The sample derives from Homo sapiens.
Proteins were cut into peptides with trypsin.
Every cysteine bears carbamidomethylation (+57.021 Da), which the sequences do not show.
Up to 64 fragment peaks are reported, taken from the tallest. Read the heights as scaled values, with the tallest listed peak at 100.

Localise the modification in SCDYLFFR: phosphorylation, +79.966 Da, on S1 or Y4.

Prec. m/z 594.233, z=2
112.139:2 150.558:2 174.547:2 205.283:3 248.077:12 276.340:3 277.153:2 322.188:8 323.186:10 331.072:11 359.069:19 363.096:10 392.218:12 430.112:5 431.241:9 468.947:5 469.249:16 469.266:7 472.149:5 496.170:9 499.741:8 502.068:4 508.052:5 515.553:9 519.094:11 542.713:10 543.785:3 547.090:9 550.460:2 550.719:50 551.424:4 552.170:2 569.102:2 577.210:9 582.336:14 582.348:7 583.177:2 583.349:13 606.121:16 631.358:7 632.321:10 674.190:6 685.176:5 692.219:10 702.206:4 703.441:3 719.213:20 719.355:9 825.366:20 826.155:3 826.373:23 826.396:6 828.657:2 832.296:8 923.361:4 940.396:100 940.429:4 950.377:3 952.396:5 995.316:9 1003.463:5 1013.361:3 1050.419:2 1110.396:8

site: Y4 | peptide: SCDY(+79.97)LFFR. Fits Y4, not S1: y(7)^2+ at 550.719, y(5) at 825.366 and y(6) at 940.396.

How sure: high
Fragment ions: 322.188 is y(2), 363.096 is b(3), 469.249 is y(3), 472.149 is int DY(+79.97)L, 519.094 is int CDY(+79.97), 550.719 is y(7)^2+, 582.336 is y(4), 606.121 is b(4), 719.213 is b(5), 825.366 is y(5), 923.361 is y(6)-NH3, 940.396 is y(6), 1013.361 is b(7)